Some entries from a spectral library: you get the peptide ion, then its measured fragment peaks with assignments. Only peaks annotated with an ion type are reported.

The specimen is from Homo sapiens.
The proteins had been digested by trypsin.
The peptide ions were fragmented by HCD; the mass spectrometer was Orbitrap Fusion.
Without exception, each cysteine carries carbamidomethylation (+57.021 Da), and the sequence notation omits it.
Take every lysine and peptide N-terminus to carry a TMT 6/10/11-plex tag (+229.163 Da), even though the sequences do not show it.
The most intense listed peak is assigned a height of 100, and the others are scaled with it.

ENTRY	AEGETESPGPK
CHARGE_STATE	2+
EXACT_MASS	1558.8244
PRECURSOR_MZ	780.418
230.169   100 <intact tag>
273.212   14 <a1+>
301.207   26 <b1+>
376.276   9 <y1+>
402.256   16 <a2+>
430.247   29 <b2+>
473.329   45 <y2+>
487.267   12 <b3+>
530.350   17 <y3+>
588.315   20 <a4+>
616.311   31 <b4+>
627.401   100 <y4+>
714.433   44 <y5+>
717.362   19 <b5+>
771.410   20 <p-H2O++>
818.405   12 <a6+>
843.471   8 <y6+>
846.407   54 <b6+>
905.439   17 <a7+>
915.430   13 <b7-H2O+>
933.428   51 <b7+>
944.525   14 <y7+>
1087.504   16 <b9+>
1130.576   12 <y9+>
1259.634   10 <y10+>
Confidence: near certain

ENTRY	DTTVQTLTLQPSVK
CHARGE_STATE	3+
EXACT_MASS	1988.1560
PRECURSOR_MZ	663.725
157.096   3 <internal PS-CO>
167.081   4 <internal PS-H2O>
185.092   6 <internal PS>
187.143   21 <internal TL-CO>
197.129   6 <internal TL-H2O>
212.102   11 <internal QT-H2O>
215.138   10 <internal TL>
230.113   3 <internal QT>
230.170   20 <intact tag>
242.149   3 <internal LQ>
298.176   12 <internal TLT-H2O>
316.186   3 <internal TLT>
330.217   8 <y4++>
345.198   3 <b1+>
376.274   37 <y1+>
385.241   6 <y5-H2O++>
446.245   4 <b2+>
475.343   17 <y2+>
519.295   3 <a3+>
529.280   6 <b3-H2O+>
544.363   3 <y3-H2O+>
547.290   24 <b3+>
562.376   26 <y3+>
618.361   8 <a4+>
628.350   4 <b4-H2O+>
641.416   3 <y4-H2O+>
646.358   46 <b4+>
659.427   100 <y4+>
746.423   4 <a5+>
769.481   5 <y5-H2O+>
770.462   17 <y5-NH3+>
774.418   47 <b5+>
787.488   6 <y5+>
847.469   3 <a6+>
857.455   20 <b6-H2O+>
875.464   26 <b6+>
900.570   3 <y6+>
970.540   3 <b7-H2O+>
988.550   6 <b7+>
1071.583   16 <b8-H2O+>
1089.595   5 <b8+>
Confidence: near certain

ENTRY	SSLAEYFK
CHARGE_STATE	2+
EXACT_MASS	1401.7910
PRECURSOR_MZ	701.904
120.081   13 <immonium F>
136.075   25 <immonium Y>
230.170   100 <intact tag>
289.208   6 <a1+>
317.202   11 <b1+>
376.279   35 <y1+>
404.232   17 <b2+>
517.315   15 <b3+>
523.344   13 <y2+>
588.360   15 <b4+>
686.403   13 <y3+>
689.400   7 <a5+>
717.398   24 <b5+>
815.444   9 <y4+>
852.469   5 <a6+>
880.459   15 <b6+>
886.487   10 <y5+>
999.555   5 <y6+>
1027.532   6 <b7+>
1086.600   5 <y7+>
Confidence: near certain

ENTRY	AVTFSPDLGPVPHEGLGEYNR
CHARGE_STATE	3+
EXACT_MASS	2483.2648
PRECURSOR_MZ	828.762
120.081   69 <immonium F>
136.075   28 <immonium Y>
155.081   20 <internal GP>
169.133   30 <internal PV-CO>
175.119   24 <y1+>
185.092   6 <internal SP>
197.129   6 <internal PV>
207.124   19 <internal PH-CO>
213.087   29 <internal PD>
230.170   65 <intact tag>
235.119   51 <internal PH>
267.109   11 <internal HE>
273.212   6 <a1+>
300.118   7 <internal SPD>
301.207   19 <b1+>
364.161   8 <internal PHE>
372.281   7 <a2+>
400.275   27 <b2+>
452.222   12 <y3+>
501.322   34 <b3+>
537.750   22 <y9++>
586.277   22 <y10++>
620.392   7 <a4+>
630.383   9 <b4-H2O+>
638.287   13 <y5+>
648.390   39 <b4+>
707.428   8 <a5+>
717.414   17 <b5-H2O+>
735.423   70 <b5+>
808.395   53 <y7+>
937.437   50 <y8+>
947.503   73 <b7+>
1060.587   16 <b8+>
1074.499   23 <y9+>
1117.608   48 <b9+>
1154.526   12 <y10-NH3+>
1171.547   100 <y10+>
1270.617   8 <y11+>
1313.719   6 <b11+>
1367.669   11 <y12+>
1424.695   13 <y13+>
Confidence: near certain

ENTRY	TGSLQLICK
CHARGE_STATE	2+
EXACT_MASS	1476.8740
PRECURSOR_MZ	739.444
230.170   100 <intact tag>
242.151   4 <internal LQ>
303.223   10 <a1+>
331.217   13 <b1+>
376.275   24 <y1+>
386.204   3 <internal GSLQ>
388.239   6 <b2+>
447.277   6 <a3+>
475.271   27 <b3+>
536.305   57 <y2+>
560.360   13 <a4+>
588.354   24 <b4+>
649.387   30 <y3+>
688.417   11 <a5+>
716.412   55 <b5+>
730.436   9 <p-H2O++>
762.476   27 <y4+>
801.507   8 <a6+>
829.495   48 <b6+>
890.533   15 <y5+>
942.580   26 <b7+>
1003.608   6 <y6+>
1147.675   14 <y8+>
Confidence: near certain

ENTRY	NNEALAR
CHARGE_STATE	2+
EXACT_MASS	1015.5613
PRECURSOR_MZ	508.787
157.108   3 <y1-H2O+>
157.133   5 <internal AL-CO>
158.092   25 <y1-NH3+>
175.118   100 <y1+>
185.128   5 <internal AL>
229.129   21 <y2-NH3+>
230.170   32 <intact tag>
244.093   4 <internal NE>
246.155   12 <y2+>
315.129   6 <internal NEA>
316.218   7 <a1+>
342.212   6 <y3-NH3+>
344.210   13 <b1+>
359.238   4 <y3+>
413.252   3 <y4-NH3+>
430.275   26 <y4+>
458.254   21 <b2+>
499.782   5 <p-H2O++>
500.274   16 <p-NH3++>
559.304   16 <a3+>
587.296   55 <b3+>
630.339   9 <a4+>
641.302   4 <b4-NH3+>
656.335   6 <y6-NH3+>
658.334   83 <b4+>
673.359   15 <y6+>
743.426   11 <a5+>
771.417   45 <b5+>
Confidence: near certain